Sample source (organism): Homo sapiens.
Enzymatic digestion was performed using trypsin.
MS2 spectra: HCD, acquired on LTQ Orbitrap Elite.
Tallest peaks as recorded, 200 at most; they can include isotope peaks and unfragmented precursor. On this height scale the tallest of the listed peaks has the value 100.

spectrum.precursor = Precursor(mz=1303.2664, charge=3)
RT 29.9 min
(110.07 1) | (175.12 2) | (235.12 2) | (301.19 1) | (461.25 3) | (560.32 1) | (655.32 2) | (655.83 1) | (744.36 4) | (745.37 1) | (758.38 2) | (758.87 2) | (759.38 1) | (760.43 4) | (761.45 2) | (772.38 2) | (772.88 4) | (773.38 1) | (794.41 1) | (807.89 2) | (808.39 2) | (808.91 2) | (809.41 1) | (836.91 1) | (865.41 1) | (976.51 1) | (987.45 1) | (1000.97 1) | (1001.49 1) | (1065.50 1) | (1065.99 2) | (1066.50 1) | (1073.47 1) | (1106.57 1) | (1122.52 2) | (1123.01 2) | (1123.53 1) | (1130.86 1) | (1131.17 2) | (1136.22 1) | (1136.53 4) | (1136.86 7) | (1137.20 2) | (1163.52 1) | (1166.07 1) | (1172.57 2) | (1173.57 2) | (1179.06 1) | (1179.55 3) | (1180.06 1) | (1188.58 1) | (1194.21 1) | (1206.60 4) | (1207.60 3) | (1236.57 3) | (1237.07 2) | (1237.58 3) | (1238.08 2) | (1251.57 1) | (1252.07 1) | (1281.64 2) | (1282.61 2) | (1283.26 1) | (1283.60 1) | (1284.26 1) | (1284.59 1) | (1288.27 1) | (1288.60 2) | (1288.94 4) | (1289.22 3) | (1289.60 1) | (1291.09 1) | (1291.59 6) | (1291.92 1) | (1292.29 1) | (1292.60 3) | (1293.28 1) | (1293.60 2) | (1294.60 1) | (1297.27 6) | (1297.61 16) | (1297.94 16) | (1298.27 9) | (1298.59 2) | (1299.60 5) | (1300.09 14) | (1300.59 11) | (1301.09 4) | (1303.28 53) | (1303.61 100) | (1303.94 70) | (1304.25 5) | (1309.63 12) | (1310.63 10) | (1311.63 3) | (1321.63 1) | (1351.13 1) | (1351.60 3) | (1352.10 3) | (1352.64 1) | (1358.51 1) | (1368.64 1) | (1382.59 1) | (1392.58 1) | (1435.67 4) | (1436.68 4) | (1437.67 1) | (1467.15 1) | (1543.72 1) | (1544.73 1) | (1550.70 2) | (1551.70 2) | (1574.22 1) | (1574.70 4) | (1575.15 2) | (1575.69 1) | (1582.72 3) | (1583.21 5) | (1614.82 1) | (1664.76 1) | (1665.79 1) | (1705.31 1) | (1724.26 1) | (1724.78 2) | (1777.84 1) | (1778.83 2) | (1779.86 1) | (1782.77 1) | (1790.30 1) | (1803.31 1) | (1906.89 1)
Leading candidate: TGGIGDSRPPSFHPHAGGGSQEN(deam)LDNDTETDSLVSAQR
Probability correct: 35%
Runners-up: TGGIGDSRPPSFHPHAGGGSQ(deam)ENLDNDTETDSLVSAQR 20%; TGGIGDSRPPSFHPHAGGGSQENLDNDTETDSLVSAQR via the M+1 peak 5%; TGGIGDSRPPSFHPHAGGGSQENLDN(deam)DTETDSLVSAQR 5%
Measured neutral mass: 3906.777 Da
Ions assigned for the first candidate: 110.07 Imm-H | 175.12 y(1) | 235.12 HP internal | 461.25 y(4) | 560.32 y(5) | 655.32 b(13)²⁺ | 655.83 b(13)²⁺ iso1 | 744.36 b(8) | 745.37 b(8) iso1 | 760.43 y(7) | 772.38 b(15)²⁺ | 772.88 b(15)²⁺ iso1 | 773.38 b(15)²⁺ iso2 | 807.89 b(16)²⁺ | 808.39 b(16)²⁺ iso1 | 976.51 y(9) | 1000.97 b(21)²⁺ | 1065.50 b(22)²⁺ | 1123.01 b(23)²⁺ | 1172.57 b(12) | 1173.57 b(12) iso1 | 1179.55 b(24)²⁺ | 1180.06 b(24)²⁺ iso1 | 1188.58 y(11)-H2O | 1206.60 y(11) | 1207.60 y(11) iso1 | 1251.57 y(24)²⁺ | 1252.07 y(24)²⁺ iso1 | 1281.64 a(13) | 1291.09 y(25)-H2O²⁺ | 1291.59 b(13)-H2O | 1292.60 b(13)-H2O iso1 | 1293.60 b(13)-H2O iso2 | 1294.60 b(13)-H2O iso3 | 1297.27 prec-H2O³⁺ | 1297.61 prec-NH3³⁺ | 1297.94 prec-NH3³⁺ iso1 | 1298.27 prec-NH3³⁺ iso2 | 1298.59 prec-NH3³⁺ iso3 | 1300.09 y(25)²⁺ | 1300.59 y(25)²⁺ iso1 | 1301.09 y(25)²⁺ iso2 | 1309.63 b(13) | 1310.63 b(13) iso1 | 1311.63 b(13) iso2 | 1321.63 y(12) | 1351.60 b(27)²⁺ | 1352.10 b(27)²⁺ iso1 | 1435.67 y(13) | 1436.68 y(13) iso1 | 1437.67 y(13) iso2 | 1543.72 b(15) | 1544.73 b(15) iso1 | 1550.70 y(14) | 1551.70 y(14) iso1 | 1574.22 y(30)-NH3²⁺ | 1574.70 b(31)²⁺ | 1582.72 y(30)²⁺ | 1724.26 b(34)²⁺ | 1778.83 y(16) | 1790.30 y(34)²⁺ | 1803.31 b(36)²⁺